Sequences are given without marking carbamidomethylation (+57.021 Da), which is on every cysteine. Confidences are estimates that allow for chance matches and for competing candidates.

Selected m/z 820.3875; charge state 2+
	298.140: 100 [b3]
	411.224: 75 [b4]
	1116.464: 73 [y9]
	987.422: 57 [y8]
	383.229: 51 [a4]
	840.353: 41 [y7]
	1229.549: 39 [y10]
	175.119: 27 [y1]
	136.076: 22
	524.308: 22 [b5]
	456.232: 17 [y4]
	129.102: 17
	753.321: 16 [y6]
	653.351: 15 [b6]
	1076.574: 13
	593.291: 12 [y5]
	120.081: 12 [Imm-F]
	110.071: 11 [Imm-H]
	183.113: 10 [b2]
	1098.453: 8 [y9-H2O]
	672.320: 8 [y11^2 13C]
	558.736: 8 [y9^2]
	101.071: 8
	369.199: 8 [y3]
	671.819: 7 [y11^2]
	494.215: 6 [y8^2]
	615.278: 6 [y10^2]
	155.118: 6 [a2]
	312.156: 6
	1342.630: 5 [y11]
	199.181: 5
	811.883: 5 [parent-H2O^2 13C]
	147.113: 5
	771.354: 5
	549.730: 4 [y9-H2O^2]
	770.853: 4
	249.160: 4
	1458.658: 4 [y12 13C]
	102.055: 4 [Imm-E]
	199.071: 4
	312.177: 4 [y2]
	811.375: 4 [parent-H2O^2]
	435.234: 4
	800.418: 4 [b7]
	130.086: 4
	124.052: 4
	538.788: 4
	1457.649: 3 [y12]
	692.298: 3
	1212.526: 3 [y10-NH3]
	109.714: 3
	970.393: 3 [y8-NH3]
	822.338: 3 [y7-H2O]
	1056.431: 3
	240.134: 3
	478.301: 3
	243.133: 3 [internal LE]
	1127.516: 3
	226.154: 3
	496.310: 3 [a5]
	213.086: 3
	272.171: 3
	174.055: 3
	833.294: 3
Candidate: [Delta:H(2)C(2)]-VGDLLEFSCHSGHR
ID confidence: probable, 85%
Lower-ranked matches: anything else, unlikely, 15%
Modifications: an acetaldehyde adduct on the N-terminus; Theoretical neutral mass: 1638.7573 Da; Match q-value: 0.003; From protein: Complement factor H (Cfh, P06909); Residues: 589-602; Observed mass: 1638.760 Da; Residues whose order the peaks leave open: V1-G2

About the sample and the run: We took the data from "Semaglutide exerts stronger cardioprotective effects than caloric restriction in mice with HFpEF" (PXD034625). Biological source: Mus musculus. Experimental condition: material: blood plasma. Proteins were proteolysed with trypsin. Acquired with HCD fragmentation.